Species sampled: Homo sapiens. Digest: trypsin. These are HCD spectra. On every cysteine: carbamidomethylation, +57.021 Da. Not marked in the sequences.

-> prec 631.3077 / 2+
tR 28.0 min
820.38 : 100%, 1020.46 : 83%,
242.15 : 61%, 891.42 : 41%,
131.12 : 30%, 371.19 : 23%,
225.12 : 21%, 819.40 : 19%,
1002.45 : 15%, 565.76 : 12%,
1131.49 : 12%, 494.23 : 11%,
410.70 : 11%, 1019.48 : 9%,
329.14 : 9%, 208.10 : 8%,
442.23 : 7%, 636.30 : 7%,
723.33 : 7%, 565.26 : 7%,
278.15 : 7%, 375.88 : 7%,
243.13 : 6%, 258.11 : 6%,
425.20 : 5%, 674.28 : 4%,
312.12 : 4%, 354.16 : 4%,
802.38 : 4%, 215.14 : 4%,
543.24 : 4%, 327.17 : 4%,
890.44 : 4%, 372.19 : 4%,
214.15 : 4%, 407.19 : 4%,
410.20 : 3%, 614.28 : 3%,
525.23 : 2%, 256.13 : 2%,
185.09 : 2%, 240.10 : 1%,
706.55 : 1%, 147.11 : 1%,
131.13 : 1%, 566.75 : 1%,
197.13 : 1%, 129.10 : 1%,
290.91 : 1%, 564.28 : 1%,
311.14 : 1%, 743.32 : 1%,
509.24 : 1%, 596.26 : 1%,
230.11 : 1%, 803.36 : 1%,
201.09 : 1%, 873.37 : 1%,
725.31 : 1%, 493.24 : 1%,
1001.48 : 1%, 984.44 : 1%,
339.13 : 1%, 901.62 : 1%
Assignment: LQEAPSAASQ(deam)MK
Confidence in the match: 99%
Formula: C52H88N14O20S
Theoretical neutral mass: 1260.6020 Da
Intensity explained: 79%
Taxon: Homo sapiens
Observed mass: 1260.601 Da
Order not fixed by the main ion series: L1-Q2
Explained peaks: y1-18 129.10, y1 147.11, PS internal 185.09, EA internal 201.09, a2 214.15, b2-17 225.12, SAA internal 230.11, QE-18 internal 240.10, b2 242.15, APS internal 256.13, QE internal 258.11, y2 278.15, QEA-18 internal 311.14, APSA internal 327.17, QEA internal 329.14, b3-17 354.16, b3 371.19, y3 407.19, y8^2 410.70, b4-17 425.20, b4 442.23, y4 494.23, PSAASQ(deam) internal 543.24, y5 565.26, y11-18^2 565.76, y6 636.30, y7 723.33, y8-18 802.38, y8-17 803.36, y8 820.38, y9 891.42, y10-18 1002.45, y10 1020.46, y11-17 1131.49